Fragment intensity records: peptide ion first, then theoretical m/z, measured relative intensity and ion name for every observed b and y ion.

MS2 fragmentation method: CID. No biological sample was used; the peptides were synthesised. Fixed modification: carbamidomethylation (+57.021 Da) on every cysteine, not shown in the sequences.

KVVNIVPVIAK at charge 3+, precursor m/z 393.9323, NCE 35
109.579 (1) y2++
114.589 (1) b2++
147.113 (6) y1+
164.123 (1) b3++
166.121 (4) y3++
218.150 (1) y2+
221.145 (1) b4++
228.171 (10) b2+
264.181 (15) y5++
277.687 (3) b5++
313.715 (11) y6++
327.221 (85) b6++
327.239 (85) b3+
331.234 (2) y3+
370.257 (4) y7++
375.747 (39) b7++
425.281 (5) b8++
427.279 (21) y8++
430.302 (1) y4+
441.282 (3) b4+
476.813 (7) y9++
481.823 (58) b9++
517.342 (5) b10++
526.347 (7) y10++
527.355 (100) y5+
554.366 (40) b5+
626.424 (1) y6+
653.434 (8) b6+
739.508 (1) y7+
849.556 (1) b8+
952.619 (1) y9+
962.640 (1) b9+

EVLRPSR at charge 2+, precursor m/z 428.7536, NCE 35
175.119 (16) y1+
229.118 (7) b2+
249.655 (3) b4++
258.156 (3) y4++
262.151 (2) y2+
298.182 (1) b5++
314.698 (11) y5++
342.202 (14) b3+
359.204 (88) y3+
364.232 (100) y6++
498.303 (43) b4+
515.305 (3) y4+
595.356 (1) b5+
628.389 (4) y5+
682.388 (17) b6+
727.457 (1) y6+

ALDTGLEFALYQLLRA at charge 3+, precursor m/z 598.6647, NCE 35
185.128 (17) b2+
246.156 (62) y2+
300.155 (24) b3+
300.695 (9) y5++
359.240 (75) y3+
382.227 (28) y6++
401.203 (8) b4+
458.225 (23) b5+
472.324 (58) y4+
474.287 (22) y8++
547.821 (26) y9++
571.309 (100) b6+
612.343 (7) y10++
668.885 (10) y11++
697.396 (16) y12++
700.351 (16) b7+
747.919 (6) y13++
763.446 (48) y6+
805.433 (53) y14++
847.420 (21) b8+
852.970 (89) b15++
876.530 (10) y7+
918.457 (47) b9+
1031.541 (45) b10+
1094.636 (5) y9+
1194.604 (3) b11+
1322.663 (20) b12+
1435.747 (16) b13+

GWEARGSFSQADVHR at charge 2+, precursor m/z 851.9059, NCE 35
244.108 (4) b2+
312.178 (3) y2+
373.151 (2) b3+
411.246 (53) y3+
444.188 (3) b4+
446.209 (2) b8++
480.238 (2) y8++
526.273 (9) y4+
552.265 (2) y10++
553.754 (2) b10++
589.273 (3) b11++
597.310 (6) y5+
600.289 (8) b5+
630.316 (3) y11++
657.310 (4) b6+
665.834 (53) y12++
696.321 (3) b13++
725.369 (8) y6+
730.355 (5) y13++
744.342 (8) b7+
764.850 (11) b14++
812.401 (12) y7+
823.395 (8) y14++
891.411 (2) b8+
959.469 (4) y8+
978.443 (2) b9+
1046.501 (2) y9+
1103.523 (22) y10+
1106.501 (3) b10+
1177.538 (5) b11+
1259.624 (1) y11+
1292.565 (100) b12+
1330.661 (2) y12+
1391.634 (11) b13+
1459.704 (4) y13+
1528.693 (26) b14+

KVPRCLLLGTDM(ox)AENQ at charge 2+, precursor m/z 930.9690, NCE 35
261.119 (1) y2+
325.223 (1) b3+
390.162 (2) y3+
461.199 (2) y4+
481.325 (2) b4+
519.318 (1) b9++
608.234 (10) y5+
627.355 (2) b11++
641.355 (3) b5+
723.261 (4) y6+
736.392 (6) b13++
754.439 (11) b6+
768.861 (5) y13++
800.913 (22) b14++
817.387 (100) y14++
824.309 (3) y7+
857.934 (57) b15++
866.921 (12) y15++
867.523 (36) b7+
881.331 (25) y8+
980.607 (37) b8+
994.415 (14) y9+
1037.629 (5) b9+
1107.499 (4) y10+
1138.677 (4) b10+
1220.583 (1) y11+
1253.703 (30) b11+
1380.613 (1) y12+
1400.739 (2) b12+
1471.776 (3) b13+
1536.714 (1) y13+
1600.819 (3) b14+
1633.767 (6) y14+
1714.861 (1) b15+
1732.836 (1) y15+

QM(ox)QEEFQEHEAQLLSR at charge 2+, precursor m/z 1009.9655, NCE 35
375.235 (20) y3+
404.160 (1) b3+
477.262 (1) y8++
488.319 (36) y4+
533.202 (4) b4+
541.783 (1) y9++
602.240 (2) b9++
616.378 (37) y5+
662.245 (8) b5+
679.347 (20) y11++
687.415 (79) y6+
702.280 (2) b11++
743.868 (44) y12++
766.310 (23) b12++
808.389 (16) y13++
809.313 (4) b6+
816.457 (55) y7+
872.418 (32) y14++
879.394 (2) b14++
922.910 (3) b15++
937.372 (9) b7+
953.516 (100) y8+
1066.415 (8) b8+
1082.559 (67) y9+
1203.474 (9) b9+
1210.617 (43) y10+
1332.516 (11) b10+
1357.686 (47) y11+
1403.553 (7) b11+
1486.729 (23) y12+
1531.612 (5) b12+
1615.771 (6) y13+
1644.696 (5) b13+
1743.830 (5) y14+
1757.780 (6) b14+
1844.812 (2) b15+

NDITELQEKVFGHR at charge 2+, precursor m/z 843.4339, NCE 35
312.178 (6) y2+
343.161 (12) b3+
369.199 (15) y3+
444.209 (4) b4+
516.268 (47) y4+
536.269 (1) b9++
557.312 (11) y9++
573.251 (7) b5+
615.336 (44) y5+
621.833 (9) y10++
659.338 (2) b11++
672.357 (34) y11++
686.336 (6) b6+
687.849 (2) b12++
728.899 (100) y12++
743.431 (45) y6+
756.378 (2) b13++
786.412 (10) y13++
814.394 (9) b7+
872.474 (41) y7+
943.437 (11) b8+
1000.532 (56) y8+
1071.532 (5) b9+
1113.616 (48) y9+
1170.600 (26) b10+
1242.659 (20) y10+
1317.668 (11) b11+
1343.707 (28) y11+
1374.690 (3) b12+
1456.791 (1) y12+
1511.749 (15) b13+

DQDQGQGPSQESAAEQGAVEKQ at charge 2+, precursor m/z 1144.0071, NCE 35
359.120 (3) b3+
404.214 (15) y3+
487.178 (11) b4+
503.282 (19) y4+
544.200 (6) b5+
559.278 (1) y11++
574.320 (7) y5+
631.341 (36) y6+
672.258 (28) b6+
729.280 (15) b7+
731.344 (1) y14++
759.400 (30) y7+
779.871 (3) y15++
808.382 (8) y16++
826.333 (2) b8+
872.411 (11) y17++
888.442 (54) y8+
900.922 (39) y18++
913.365 (7) b9+
959.479 (69) y9+
964.951 (52) y19++
1022.464 (66) y20++
1030.516 (32) y10+
1041.423 (17) b10+
1070.973 (2) b21++
1086.494 (20) y21++
1117.548 (87) y11+
1170.466 (21) b11+
1246.591 (44) y12+
1257.498 (10) b12+
1328.535 (23) b13+
1374.650 (17) y13+
1399.572 (26) b14+
1461.682 (5) y14+
1528.615 (26) b15+
1558.734 (44) y15+
1615.756 (100) y16+
1656.673 (23) b16+
1713.695 (5) b17+
1743.814 (5) y17+
1784.732 (18) b18+
1800.836 (24) y18+
1883.800 (25) b19+
1928.894 (1) y19+

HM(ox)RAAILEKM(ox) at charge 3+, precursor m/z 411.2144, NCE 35
143.054 (1) b2++
166.053 (46) y1+
212.099 (2) y3++
221.105 (6) b3++
256.624 (2) b4++
268.641 (4) y4++
285.102 (2) b2+
292.142 (11) b5++
294.148 (10) y2+
325.183 (3) y5++
348.684 (24) b6++
360.702 (3) y6++
396.220 (24) y7++
405.226 (100) b7++
423.191 (8) y3+
441.203 (2) b3+
469.747 (40) b8++
474.271 (9) y8++
512.240 (3) b4+
533.795 (63) b9++
536.275 (18) y4+
547.788 (28) y9++
583.277 (5) b5+
649.359 (4) y5+
696.361 (7) b6+
720.396 (1) y6+
791.433 (1) y7+
809.445 (6) b7+
938.488 (9) b8+

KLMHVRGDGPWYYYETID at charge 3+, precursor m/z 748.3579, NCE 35
242.186 (1) b2+
247.129 (3) y2+
305.181 (1) b5++
348.177 (2) y3+
373.227 (1) b3+
383.231 (2) b6++
411.742 (1) b7++
469.255 (4) b8++
477.219 (2) y4+
510.286 (1) b4+
546.293 (1) b10++
609.354 (1) b5+
639.332 (10) b11++
640.282 (5) y5+
720.864 (19) b12++
765.455 (1) b6+
802.396 (27) b13++
803.346 (7) y6+
822.477 (1) b7+
867.394 (1) y14++
883.927 (20) b14++
937.504 (1) b8+
948.448 (47) b15++
966.409 (2) y7+
994.525 (1) b9+
998.972 (100) b16++
1001.444 (7) y16++
1055.514 (21) b17++
1057.986 (4) y17++
1091.578 (1) b10+
1152.488 (1) y8+
1249.541 (1) y9+
1277.657 (1) b11+
1306.563 (1) y10+
1478.611 (1) y12+

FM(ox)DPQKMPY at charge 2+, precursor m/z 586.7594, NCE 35
182.081 (2) y1+
279.134 (7) y2+
295.111 (4) b2+
382.176 (1) b6++
382.194 (1) y6++
410.138 (100) b3+
410.174 (100) y3+
439.707 (6) y7++
447.696 (1) b7++
513.225 (1) y8++
538.269 (1) y4+
635.249 (1) b5+
666.328 (1) y5+
763.344 (2) b6+
763.381 (2) y6+
878.408 (3) y7+
894.385 (8) b7+
991.438 (1) b8+